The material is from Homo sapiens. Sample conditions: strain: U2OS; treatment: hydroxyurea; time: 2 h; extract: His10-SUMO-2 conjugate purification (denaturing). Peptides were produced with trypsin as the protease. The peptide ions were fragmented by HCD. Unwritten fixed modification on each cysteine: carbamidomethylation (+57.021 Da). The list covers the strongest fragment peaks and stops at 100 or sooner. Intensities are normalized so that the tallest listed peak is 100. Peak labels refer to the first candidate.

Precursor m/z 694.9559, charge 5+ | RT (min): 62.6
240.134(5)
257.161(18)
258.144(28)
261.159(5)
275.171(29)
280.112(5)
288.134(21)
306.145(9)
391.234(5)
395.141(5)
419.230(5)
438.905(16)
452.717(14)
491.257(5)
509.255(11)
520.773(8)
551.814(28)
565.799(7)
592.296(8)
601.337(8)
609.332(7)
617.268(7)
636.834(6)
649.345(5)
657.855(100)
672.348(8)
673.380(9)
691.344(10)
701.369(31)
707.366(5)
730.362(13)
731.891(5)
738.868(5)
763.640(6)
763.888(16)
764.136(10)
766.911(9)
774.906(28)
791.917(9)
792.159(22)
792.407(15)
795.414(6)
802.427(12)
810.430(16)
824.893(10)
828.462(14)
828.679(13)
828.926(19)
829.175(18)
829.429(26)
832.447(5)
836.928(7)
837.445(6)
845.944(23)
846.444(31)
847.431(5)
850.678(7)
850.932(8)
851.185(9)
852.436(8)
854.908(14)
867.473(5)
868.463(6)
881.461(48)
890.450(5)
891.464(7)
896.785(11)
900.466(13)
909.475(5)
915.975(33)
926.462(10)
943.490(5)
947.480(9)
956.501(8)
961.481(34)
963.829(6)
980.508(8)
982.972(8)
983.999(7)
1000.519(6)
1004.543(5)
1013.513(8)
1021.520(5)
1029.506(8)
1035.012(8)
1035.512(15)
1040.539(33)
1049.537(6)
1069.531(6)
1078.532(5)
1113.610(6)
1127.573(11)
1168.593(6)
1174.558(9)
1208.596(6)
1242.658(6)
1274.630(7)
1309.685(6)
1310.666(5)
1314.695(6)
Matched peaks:
* 275.171 = y2 +QK
* 592.296 = y5 +TTD
* 551.814 = y10^2+
* 609.332 = y11^2+ +D
* 1314.695 = y12 +P
* 657.855 = y12^2+
* 438.905 = y12^3+
* 701.369 = y13^2+ +S
* 774.906 = y14^2+ +F
* 854.908 = y15^2+ +C
* 890.450 = y16^2+ +A
* 982.972 = y18^2+ +NA
* 896.785 = y24^3+
* 306.145 = b3 +ASF
* 419.230 = b4 +L
* 1309.685 = b11
* 810.430 = b14^2+ +PVN
* 845.944 = b15^2+ +A
* 881.461 = b16^2+ +A
* 961.481 = b17^2+ +C
* 1035.012 = b18^2+ +F
* 1078.532 = b19^2+ +S
* 257.161 = y2-H2O
* 258.144 = y2-NH3
* 649.345 = y12-NH3^2+
* 288.134 = b3-H2O
* 836.928 = b15-H2O^2+
* 1069.531 = b19-H2O^2+
* 391.234 = a4
* 691.344 = p-NH3^5+
* 261.159 = int FL
* 395.141 = int CFS
* 846.444 = b15^2+ iso1
* 1035.512 = b18^2+ iso1
Proposed sequence: ASFLYSLPHRHPVNAACFSPDGARLLTTDQK selected as M+1
Posterior probability: 0.90
Competing matches: none in contention
Molecular formula: C154H237N45O45S
Share of listed intensity explained: 49%
Protein match: DNA damage-binding protein 2 (DDB2, Q92466)
Protein's organism: Homo sapiens
Neutral mass: 3469.743 Da (M+1 peak)